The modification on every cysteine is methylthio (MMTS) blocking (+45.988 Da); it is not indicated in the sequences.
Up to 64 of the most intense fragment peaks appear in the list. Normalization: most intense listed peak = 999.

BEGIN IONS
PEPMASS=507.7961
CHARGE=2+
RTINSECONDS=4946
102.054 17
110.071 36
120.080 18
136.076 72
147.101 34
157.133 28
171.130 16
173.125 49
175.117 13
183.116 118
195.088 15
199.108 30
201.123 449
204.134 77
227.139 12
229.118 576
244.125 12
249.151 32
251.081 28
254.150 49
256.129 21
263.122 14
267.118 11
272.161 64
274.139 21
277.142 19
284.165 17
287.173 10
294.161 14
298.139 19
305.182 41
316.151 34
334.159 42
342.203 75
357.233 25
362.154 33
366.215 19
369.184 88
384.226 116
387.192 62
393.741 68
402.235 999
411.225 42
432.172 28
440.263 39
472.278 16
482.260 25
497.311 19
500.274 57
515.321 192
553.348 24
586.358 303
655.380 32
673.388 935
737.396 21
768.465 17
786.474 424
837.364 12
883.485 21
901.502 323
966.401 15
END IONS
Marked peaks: 204.13: y2 +GK, 305.18: y3 +T, 402.24: y4 +P, 515.32: y5 +L, 586.36: y6 +A, 673.39: y7 +S, 786.47: y8 +I, 393.74: y8^2+, 901.50: y9 +D, 229.12: b2 +LD, 342.20: b3 +I, 500.27: b5 +SA, 287.17: y3-18, 384.23: y4-18, 497.31: y5-18, 655.38: y7-18, 768.47: y8-18, 883.49: y9-18, 411.23: b4-18, 482.26: b5-18, 201.12: a2, 472.28: a5, 199.11: internal PT, 254.15: internal ISA-18, 256.13: internal PTG, 272.16: internal ISA, 298.14: internal DIS-18, 316.15: internal DIS
Candidate peptides:
1) LDISALPTGK (near certain, 99%)
Modifications: none | Molecular formula: C45H79N11O15 | Matched intensity: 83% | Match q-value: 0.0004 | Residues whose order the peaks leave open: G9-K10

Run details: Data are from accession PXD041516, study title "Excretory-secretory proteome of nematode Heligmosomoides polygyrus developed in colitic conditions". The analysed material came from Heligmosomoides polygyrus bakeri. The study compares the excretory-secretory proteins of Heligmosomoides polygyrus bakeri fourth-stage larvae, males and females, that developed in mice with dextran sulphate sodium-induced colitis or in untreated control mice. Larvae were collected six days after infection, cultured by sex, and their secreted proteins identified by LC-MS/MS. The sample: material: excretory-secretory products; time: L4 stage (6 days post infection). Digested with trypsin. Note that the instrument was LTQ Orbitrap Elite.